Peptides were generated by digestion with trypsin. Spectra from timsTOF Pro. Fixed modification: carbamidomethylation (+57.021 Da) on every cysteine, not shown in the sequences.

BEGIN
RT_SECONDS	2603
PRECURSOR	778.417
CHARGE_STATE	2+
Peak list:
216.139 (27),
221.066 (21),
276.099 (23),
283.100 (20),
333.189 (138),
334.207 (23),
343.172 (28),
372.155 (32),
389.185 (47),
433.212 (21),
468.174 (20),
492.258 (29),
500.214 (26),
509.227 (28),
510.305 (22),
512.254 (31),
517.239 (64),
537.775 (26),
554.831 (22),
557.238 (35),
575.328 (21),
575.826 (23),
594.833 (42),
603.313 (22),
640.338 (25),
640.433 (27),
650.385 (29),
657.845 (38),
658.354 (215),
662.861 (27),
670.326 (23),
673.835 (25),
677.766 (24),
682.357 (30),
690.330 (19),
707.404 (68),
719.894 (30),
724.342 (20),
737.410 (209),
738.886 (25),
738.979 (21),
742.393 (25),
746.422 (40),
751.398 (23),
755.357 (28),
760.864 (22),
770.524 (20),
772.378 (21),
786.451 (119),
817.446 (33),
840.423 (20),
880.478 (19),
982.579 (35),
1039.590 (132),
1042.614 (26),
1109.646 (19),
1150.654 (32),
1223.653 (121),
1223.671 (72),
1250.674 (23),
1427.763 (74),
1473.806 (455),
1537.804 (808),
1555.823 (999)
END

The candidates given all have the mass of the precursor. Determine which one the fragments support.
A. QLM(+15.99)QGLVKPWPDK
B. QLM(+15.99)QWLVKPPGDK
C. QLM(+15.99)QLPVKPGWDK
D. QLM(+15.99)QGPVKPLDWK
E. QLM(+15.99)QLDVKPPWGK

Option: D; peptide: QLM(+15.99)QGPVKPLDWK. Series b and y, matched ions: 6 for A, 5 for B, 5 for C, 10 for D and 5 for E.

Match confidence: 99%
Matched peaks:
| m/z | ion |
|---|---|
| 333.189 | y2 +WK |
| 658.354 | y5 +PLD |
| 786.451 | y6 +K |
| 982.579 | y8 +PV |
| 1039.590 | y9 +G |
| 657.845 | y11++ +M(+15.99)Q |
| 1427.763 | y12 +L |
| 389.185 | b3 +QLM(+15.99) |
| 517.239 | b4 +Q |
| 1223.653 | b11 |
| 640.338 | y5-H2O |
| 575.328 | y10-H2O++ |
| 575.826 | y10-NH3++ |
| 372.155 | b3-NH3 |
| 500.214 | b4-NH3 |
| 557.238 | b5-NH3 |
| 880.478 | b8-H2O |
| 603.313 | b11-H2O++ |
| 746.422 | precursor-CH4SO++ |
| 1555.823 | precursor |
| 650.385 | int(PVKPLD) |